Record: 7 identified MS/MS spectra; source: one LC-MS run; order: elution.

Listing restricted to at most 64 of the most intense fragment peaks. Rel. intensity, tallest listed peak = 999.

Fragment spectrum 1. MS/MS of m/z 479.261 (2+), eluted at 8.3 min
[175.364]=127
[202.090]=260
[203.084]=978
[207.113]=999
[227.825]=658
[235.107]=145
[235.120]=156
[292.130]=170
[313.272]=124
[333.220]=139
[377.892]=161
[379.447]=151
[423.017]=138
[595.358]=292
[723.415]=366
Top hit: SFGAPHITK [90%]
Matched intensity: 44%; Residues the ladder does not order: S1-F2, P5-K9
Interpreted peaks:
[175.364]=127 (unassigned)
[202.090]=260 (unassigned)
[203.084]=978 (unassigned)
[207.113]=999 (a(2))
[227.825]=658 (unassigned)
[235.107]=145 (b(2))
[235.120]=156 (int(PH))
[292.130]=170 (b(3))
[313.272]=124 (unassigned)
[333.220]=139 (unassigned)
[377.892]=161 (unassigned)
[379.447]=151 (unassigned)
[423.017]=138 (unassigned)
[595.358]=292 (y(5))
[723.415]=366 (y(7))

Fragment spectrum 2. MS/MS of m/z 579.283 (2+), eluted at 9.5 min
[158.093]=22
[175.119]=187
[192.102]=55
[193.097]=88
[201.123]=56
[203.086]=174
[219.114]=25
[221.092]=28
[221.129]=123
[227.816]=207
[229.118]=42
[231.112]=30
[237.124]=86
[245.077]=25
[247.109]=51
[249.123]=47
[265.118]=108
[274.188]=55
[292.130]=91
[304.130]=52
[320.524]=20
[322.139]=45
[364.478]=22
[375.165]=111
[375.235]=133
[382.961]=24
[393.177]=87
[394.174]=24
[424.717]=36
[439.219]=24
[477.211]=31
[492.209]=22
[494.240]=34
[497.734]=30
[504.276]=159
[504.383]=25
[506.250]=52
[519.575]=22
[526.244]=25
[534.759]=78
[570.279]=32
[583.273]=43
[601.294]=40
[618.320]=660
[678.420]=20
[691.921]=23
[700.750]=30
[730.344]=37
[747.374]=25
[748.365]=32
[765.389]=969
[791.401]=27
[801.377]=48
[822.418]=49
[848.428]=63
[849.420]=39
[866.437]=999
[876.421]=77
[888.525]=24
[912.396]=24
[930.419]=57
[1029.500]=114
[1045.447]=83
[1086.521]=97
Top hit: AGYTFNETVR [99%]
Matched intensity: 77%; Residues the ladder does not order: none
Interpreted peaks:
[158.093]=22 (y(1)-NH3)
[175.119]=187 (y(1))
[192.102]=55 (unassigned)
[193.097]=88 (int(GY-CO))
[201.123]=56 (int(TV))
[203.086]=174 (unassigned)
[219.114]=25 (unassigned)
[221.092]=28 (int(GY))
[221.129]=123 (int(TF-CO))
[227.816]=207 (unassigned)
[229.118]=42 (unassigned)
[231.112]=30 (int(TF-H2O))
[237.124]=86 (int(YT-CO))
[245.077]=25 (unassigned)
[247.109]=51 (int(YT-H2O))
[249.123]=47 (int(TF))
[265.118]=108 (int(YT))
[274.188]=55 (y(2))
[292.130]=91 (b(3))
[304.130]=52 (int(GYT-H2O))
[320.524]=20 (unassigned)
[322.139]=45 (int(GYT))
[364.478]=22 (unassigned)
[375.165]=111 (b(4)-H2O)
[375.235]=133 (y(3))
[382.961]=24 (unassigned)
[393.177]=87 (b(4))
[394.174]=24 (unassigned)
[424.717]=36 (y(7)-H2O²⁺)
[439.219]=24 (unassigned)
[477.211]=31 (unassigned)
[492.209]=22 (int(TFNE))
[494.240]=34 (unassigned)
[497.734]=30 (unassigned)
[504.276]=159 (y(4))
[504.383]=25 (unassigned)
[506.250]=52 (y(8)-H2O²⁺)
[519.575]=22 (unassigned)
[526.244]=25 (unassigned)
[534.759]=78 (y(9)-H2O²⁺)
[570.279]=32 (precursor-H2O²⁺)
[583.273]=43 (unassigned)
[601.294]=40 (y(5)-NH3)
[618.320]=660 (y(5))
[678.420]=20 (unassigned)
[691.921]=23 (unassigned)
[700.750]=30 (unassigned)
[730.344]=37 (unassigned)
[747.374]=25 (y(6)-H2O)
[748.365]=32 (y(6)-NH3)
[765.389]=969 (y(6))
[791.401]=27 (unassigned)
[801.377]=48 (unassigned)
[822.418]=49 (unassigned)
[848.428]=63 (y(7)-H2O)
[849.420]=39 (unassigned)
[866.437]=999 (y(7))
[876.421]=77 (unassigned)
[888.525]=24 (unassigned)
[912.396]=24 (unassigned)
[930.419]=57 (unassigned)
[1029.500]=114 (y(8))
[1045.447]=83 (unassigned)
[1086.521]=97 (y(9))

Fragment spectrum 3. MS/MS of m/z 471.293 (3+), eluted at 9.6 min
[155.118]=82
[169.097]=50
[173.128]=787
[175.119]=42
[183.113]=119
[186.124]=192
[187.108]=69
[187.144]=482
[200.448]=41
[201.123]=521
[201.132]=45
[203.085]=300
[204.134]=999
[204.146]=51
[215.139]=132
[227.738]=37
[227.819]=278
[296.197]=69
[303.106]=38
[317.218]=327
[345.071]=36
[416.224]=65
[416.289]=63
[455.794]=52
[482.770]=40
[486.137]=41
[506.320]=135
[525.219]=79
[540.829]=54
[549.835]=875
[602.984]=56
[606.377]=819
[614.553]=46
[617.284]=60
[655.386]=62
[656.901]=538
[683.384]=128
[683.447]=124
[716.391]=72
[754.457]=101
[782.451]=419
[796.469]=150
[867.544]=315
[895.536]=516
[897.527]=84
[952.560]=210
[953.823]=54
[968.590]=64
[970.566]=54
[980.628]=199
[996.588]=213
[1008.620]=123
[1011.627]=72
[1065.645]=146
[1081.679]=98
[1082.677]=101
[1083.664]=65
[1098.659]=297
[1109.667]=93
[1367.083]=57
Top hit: VTISTARPGIVIGK [99%]
Matched intensity: 62%; Residues the ladder does not order: A6-R7, P8-I10, G13-K14
Interpreted peaks:
[155.118]=82 (unassigned)
[169.097]=50 (unassigned)
[173.128]=787 (a(2))
[175.119]=42 (unassigned)
[183.113]=119 (b(2)-H2O)
[186.124]=192 (y(2)-H2O)
[187.108]=69 (y(2)-NH3)
[187.144]=482 (int(TI-CO))
[200.448]=41 (unassigned)
[201.123]=521 (b(2))
[201.132]=45 (unassigned)
[203.085]=300 (unassigned)
[204.134]=999 (y(2))
[204.146]=51 (unassigned)
[215.139]=132 (int(TI))
[227.738]=37 (unassigned)
[227.819]=278 (unassigned)
[296.197]=69 (b(3)-H2O)
[303.106]=38 (unassigned)
[317.218]=327 (y(3))
[345.071]=36 (unassigned)
[416.224]=65 (int(STAR))
[416.289]=63 (y(4))
[455.794]=52 (y(9)²⁺)
[482.770]=40 (unassigned)
[486.137]=41 (unassigned)
[506.320]=135 (y(10)²⁺)
[525.219]=79 (unassigned)
[540.829]=54 (y(11)-H2O²⁺)
[549.835]=875 (y(11)²⁺)
[602.984]=56 (unassigned)
[606.377]=819 (y(12)²⁺)
[614.553]=46 (unassigned)
[617.284]=60 (unassigned)
[655.386]=62 (unassigned)
[656.901]=538 (y(13)²⁺)
[683.384]=128 (unassigned)
[683.447]=124 (y(7))
[716.391]=72 (unassigned)
[754.457]=101 (unassigned)
[782.451]=419 (unassigned)
[796.469]=150 (unassigned)
[867.544]=315 (unassigned)
[895.536]=516 (unassigned)
[897.527]=84 (unassigned)
[952.560]=210 (unassigned)
[953.823]=54 (unassigned)
[968.590]=64 (a(10))
[970.566]=54 (unassigned)
[980.628]=199 (unassigned)
[996.588]=213 (b(10))
[1008.620]=123 (unassigned)
[1011.627]=72 (y(10))
[1065.645]=146 (unassigned)
[1081.679]=98 (unassigned)
[1082.677]=101 (unassigned)
[1083.664]=65 (unassigned)
[1098.659]=297 (y(11))
[1109.667]=93 (unassigned)
[1367.083]=57 (unassigned)

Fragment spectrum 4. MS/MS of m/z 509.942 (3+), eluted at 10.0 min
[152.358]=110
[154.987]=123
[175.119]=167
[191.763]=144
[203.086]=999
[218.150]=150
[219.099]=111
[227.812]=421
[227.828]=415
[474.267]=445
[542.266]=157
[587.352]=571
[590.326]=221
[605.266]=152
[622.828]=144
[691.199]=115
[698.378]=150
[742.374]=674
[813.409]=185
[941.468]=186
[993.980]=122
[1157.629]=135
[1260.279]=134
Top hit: IRELDDAQLDAIR [90%]
Matched intensity: 39%; Residues the ladder does not order: I1-D6, D10-I12
Interpreted peaks:
[152.358]=110 (unassigned)
[154.987]=123 (unassigned)
[175.119]=167 (y(1))
[191.763]=144 (unassigned)
[203.086]=999 (unassigned)
[218.150]=150 (unassigned)
[219.099]=111 (unassigned)
[227.812]=421 (unassigned)
[227.828]=415 (unassigned)
[474.267]=445 (y(4))
[542.266]=157 (unassigned)
[587.352]=571 (y(5))
[590.326]=221 (unassigned)
[605.266]=152 (unassigned)
[622.828]=144 (unassigned)
[691.199]=115 (unassigned)
[698.378]=150 (y(6)-NH3)
[742.374]=674 (b(6))
[813.409]=185 (b(7))
[941.468]=186 (b(8))
[993.980]=122 (unassigned)
[1157.629]=135 (unassigned)
[1260.279]=134 (unassigned)

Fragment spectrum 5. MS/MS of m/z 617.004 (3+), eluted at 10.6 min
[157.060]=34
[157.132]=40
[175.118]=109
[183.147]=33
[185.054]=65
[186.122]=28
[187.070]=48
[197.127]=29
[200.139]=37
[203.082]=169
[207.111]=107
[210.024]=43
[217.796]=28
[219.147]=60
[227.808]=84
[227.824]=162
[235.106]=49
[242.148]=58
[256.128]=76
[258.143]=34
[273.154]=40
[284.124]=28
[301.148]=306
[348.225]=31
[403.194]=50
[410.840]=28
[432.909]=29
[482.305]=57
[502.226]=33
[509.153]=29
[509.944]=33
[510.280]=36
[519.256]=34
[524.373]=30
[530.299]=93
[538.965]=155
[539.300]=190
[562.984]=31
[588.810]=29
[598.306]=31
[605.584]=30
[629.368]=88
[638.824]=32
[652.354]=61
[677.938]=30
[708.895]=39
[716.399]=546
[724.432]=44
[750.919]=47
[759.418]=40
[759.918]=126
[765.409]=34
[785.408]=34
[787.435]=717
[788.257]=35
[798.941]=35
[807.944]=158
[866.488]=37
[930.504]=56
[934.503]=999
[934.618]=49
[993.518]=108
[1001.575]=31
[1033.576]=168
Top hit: YAPTLKDLAPRDFVSR [90%]
Matched intensity: 15%; Residues the ladder does not order: Y1-A2, K6-S15
Interpreted peaks:
[157.060]=34 (unassigned)
[157.132]=40 (unassigned)
[175.118]=109 (y(1))
[183.147]=33 (unassigned)
[185.054]=65 (unassigned)
[186.122]=28 (unassigned)
[187.070]=48 (unassigned)
[197.127]=29 (unassigned)
[200.139]=37 (unassigned)
[203.082]=169 (unassigned)
[207.111]=107 (a(2))
[210.024]=43 (unassigned)
[217.796]=28 (unassigned)
[219.147]=60 (unassigned)
[227.808]=84 (unassigned)
[227.824]=162 (unassigned)
[235.106]=49 (b(2))
[242.148]=58 (unassigned)
[256.128]=76 (unassigned)
[258.143]=34 (unassigned)
[273.154]=40 (unassigned)
[284.124]=28 (unassigned)
[301.148]=306 (unassigned)
[348.225]=31 (unassigned)
[403.194]=50 (unassigned)
[410.840]=28 (unassigned)
[432.909]=29 (unassigned)
[482.305]=57 (unassigned)
[502.226]=33 (unassigned)
[509.153]=29 (unassigned)
[509.944]=33 (unassigned)
[510.280]=36 (unassigned)
[519.256]=34 (unassigned)
[524.373]=30 (unassigned)
[530.299]=93 (unassigned)
[538.965]=155 (y(14)³⁺)
[539.300]=190 (y(14)³⁺ M+1)
[562.984]=31 (unassigned)
[588.810]=29 (unassigned)
[598.306]=31 (unassigned)
[605.584]=30 (unassigned)
[629.368]=88 (unassigned)
[638.824]=32 (unassigned)
[652.354]=61 (y(11)²⁺)
[677.938]=30 (unassigned)
[708.895]=39 (y(12)²⁺)
[716.399]=546 (unassigned)
[724.432]=44 (unassigned)
[750.919]=47 (unassigned)
[759.418]=40 (y(13)²⁺)
[759.918]=126 (unassigned)
[765.409]=34 (unassigned)
[785.408]=34 (unassigned)
[787.435]=717 (unassigned)
[788.257]=35 (unassigned)
[798.941]=35 (y(14)-H2O²⁺)
[807.944]=158 (y(14)²⁺)
[866.488]=37 (unassigned)
[930.504]=56 (unassigned)
[934.503]=999 (unassigned)
[934.618]=49 (unassigned)
[993.518]=108 (unassigned)
[1001.575]=31 (unassigned)
[1033.576]=168 (unassigned)
Probably co-isolated: SNVFASVNQLR, 2+, precursor 617.83. Ions: b(3) 301.148, y(4) 530.299, y(5) 629.368, y(6) 716.399, y(7) 787.435, y(8) 934.503, y(9) 1033.576

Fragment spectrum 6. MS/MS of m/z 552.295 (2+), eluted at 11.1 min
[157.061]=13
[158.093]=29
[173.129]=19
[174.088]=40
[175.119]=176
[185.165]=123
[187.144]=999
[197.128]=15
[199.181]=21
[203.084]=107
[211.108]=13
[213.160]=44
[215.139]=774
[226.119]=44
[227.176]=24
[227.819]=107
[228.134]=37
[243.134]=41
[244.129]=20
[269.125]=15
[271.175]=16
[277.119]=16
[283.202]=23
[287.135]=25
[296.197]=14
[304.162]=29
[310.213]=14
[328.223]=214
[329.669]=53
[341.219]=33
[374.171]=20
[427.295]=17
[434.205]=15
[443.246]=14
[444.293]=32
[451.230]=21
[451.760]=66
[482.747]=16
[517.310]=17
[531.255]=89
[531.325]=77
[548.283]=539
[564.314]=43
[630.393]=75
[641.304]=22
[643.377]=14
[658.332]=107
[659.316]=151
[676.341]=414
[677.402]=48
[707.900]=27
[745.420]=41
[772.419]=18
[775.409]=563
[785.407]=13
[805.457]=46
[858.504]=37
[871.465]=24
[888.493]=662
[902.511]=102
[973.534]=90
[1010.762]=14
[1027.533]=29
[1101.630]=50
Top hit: TLNPLNFER [95%]
Matched intensity: 41%; Species: Campylobacter jejuni; Residues the ladder does not order: T1-L2, P4-N6
Interpreted peaks:
[157.061]=13 (unassigned)
[158.093]=29 (y(1)-NH3)
[173.129]=19 (unassigned)
[174.088]=40 (unassigned)
[175.119]=176 (y(1))
[185.165]=123 (unassigned)
[187.144]=999 (a(2))
[197.128]=15 (b(2)-H2O)
[199.181]=21 (unassigned)
[203.084]=107 (unassigned)
[211.108]=13 (unassigned)
[213.160]=44 (unassigned)
[215.139]=774 (b(2))
[226.119]=44 (unassigned)
[227.176]=24 (unassigned)
[227.819]=107 (unassigned)
[228.134]=37 (int(LN))
[243.134]=41 (unassigned)
[244.129]=20 (unassigned)
[269.125]=15 (unassigned)
[271.175]=16 (unassigned)
[277.119]=16 (int(FE))
[283.202]=23 (unassigned)
[287.135]=25 (y(2)-NH3)
[296.197]=14 (unassigned)
[304.162]=29 (y(2))
[310.213]=14 (unassigned)
[328.223]=214 (unassigned)
[329.669]=53 (unassigned)
[341.219]=33 (unassigned)
[374.171]=20 (unassigned)
[427.295]=17 (unassigned)
[434.205]=15 (y(3)-NH3)
[443.246]=14 (unassigned)
[444.293]=32 (unassigned)
[451.230]=21 (y(3))
[451.760]=66 (unassigned)
[482.747]=16 (unassigned)
[517.310]=17 (unassigned)
[531.255]=89 (unassigned)
[531.325]=77 (unassigned)
[548.283]=539 (unassigned)
[564.314]=43 (unassigned)
[630.393]=75 (unassigned)
[641.304]=22 (unassigned)
[643.377]=14 (unassigned)
[658.332]=107 (unassigned)
[659.316]=151 (unassigned)
[676.341]=414 (unassigned)
[677.402]=48 (unassigned)
[707.900]=27 (unassigned)
[745.420]=41 (unassigned)
[772.419]=18 (unassigned)
[775.409]=563 (y(6))
[785.407]=13 (unassigned)
[805.457]=46 (unassigned)
[858.504]=37 (unassigned)
[871.465]=24 (unassigned)
[888.493]=662 (unassigned)
[902.511]=102 (unassigned)
[973.534]=90 (unassigned)
[1010.762]=14 (unassigned)
[1027.533]=29 (unassigned)
[1101.630]=50 (unassigned)

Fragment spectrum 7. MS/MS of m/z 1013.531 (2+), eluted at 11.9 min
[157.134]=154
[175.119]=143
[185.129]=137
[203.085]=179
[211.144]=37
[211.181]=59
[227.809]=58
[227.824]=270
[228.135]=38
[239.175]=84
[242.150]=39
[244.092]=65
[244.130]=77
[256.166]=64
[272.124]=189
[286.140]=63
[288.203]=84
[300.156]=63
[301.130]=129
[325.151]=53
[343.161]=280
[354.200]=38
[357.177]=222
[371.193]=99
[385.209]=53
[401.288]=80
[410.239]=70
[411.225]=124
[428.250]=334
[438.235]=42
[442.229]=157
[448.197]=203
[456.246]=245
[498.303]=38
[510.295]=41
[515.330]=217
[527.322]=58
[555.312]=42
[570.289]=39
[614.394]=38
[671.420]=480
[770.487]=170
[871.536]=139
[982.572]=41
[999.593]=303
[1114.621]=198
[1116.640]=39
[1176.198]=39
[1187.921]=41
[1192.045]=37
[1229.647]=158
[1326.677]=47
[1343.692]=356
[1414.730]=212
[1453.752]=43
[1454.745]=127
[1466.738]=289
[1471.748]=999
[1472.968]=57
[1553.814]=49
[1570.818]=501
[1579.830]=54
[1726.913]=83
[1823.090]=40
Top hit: ALDGVVGANDDQTVGVNILR [99%]
Matched intensity: 70%; Residues the ladder does not order: A1-L2
Interpreted peaks:
[157.134]=154 (a(2))
[175.119]=143 (y(1))
[185.129]=137 (b(2))
[203.085]=179 (unassigned)
[211.144]=37 (unassigned)
[211.181]=59 (unassigned)
[227.809]=58 (unassigned)
[227.824]=270 (unassigned)
[228.135]=38 (int(NI))
[239.175]=84 (unassigned)
[242.150]=39 (unassigned)
[244.092]=65 (int(DQ))
[244.130]=77 (unassigned)
[256.166]=64 (int(GVV))
[272.124]=189 (int(DGV))
[286.140]=63 (int(LDG))
[288.203]=84 (y(2))
[300.156]=63 (b(3))
[301.130]=129 (unassigned)
[325.151]=53 (unassigned)
[343.161]=280 (unassigned)
[354.200]=38 (unassigned)
[357.177]=222 (b(4))
[371.193]=99 (int(DGVV))
[385.209]=53 (int(LDGV))
[401.288]=80 (y(3))
[410.239]=70 (unassigned)
[411.225]=124 (unassigned)
[428.250]=334 (a(5))
[438.235]=42 (b(5)-H2O)
[442.229]=157 (unassigned)
[448.197]=203 (unassigned)
[456.246]=245 (b(5))
[498.303]=38 (y(4)-NH3)
[510.295]=41 (unassigned)
[515.330]=217 (y(4))
[527.322]=58 (a(6))
[555.312]=42 (b(6))
[570.289]=39 (unassigned)
[614.394]=38 (y(5))
[671.420]=480 (y(6))
[770.487]=170 (y(7))
[871.536]=139 (y(8))
[982.572]=41 (y(9)-NH3)
[999.593]=303 (y(9))
[1114.621]=198 (y(10))
[1116.640]=39 (unassigned)
[1176.198]=39 (unassigned)
[1187.921]=41 (unassigned)
[1192.045]=37 (unassigned)
[1229.647]=158 (y(11))
[1326.677]=47 (y(12)-NH3)
[1343.692]=356 (y(12))
[1414.730]=212 (y(13))
[1453.752]=43 (y(14)-H2O)
[1454.745]=127 (unassigned)
[1466.738]=289 (unassigned)
[1471.748]=999 (y(14))
[1472.968]=57 (unassigned)
[1553.814]=49 (unassigned)
[1570.818]=501 (y(15))
[1579.830]=54 (unassigned)
[1726.913]=83 (y(17))
[1823.090]=40 (unassigned)

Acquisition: Enzymatic digestion was performed using trypsin. MS instrument: Orbitrap Exploris 240.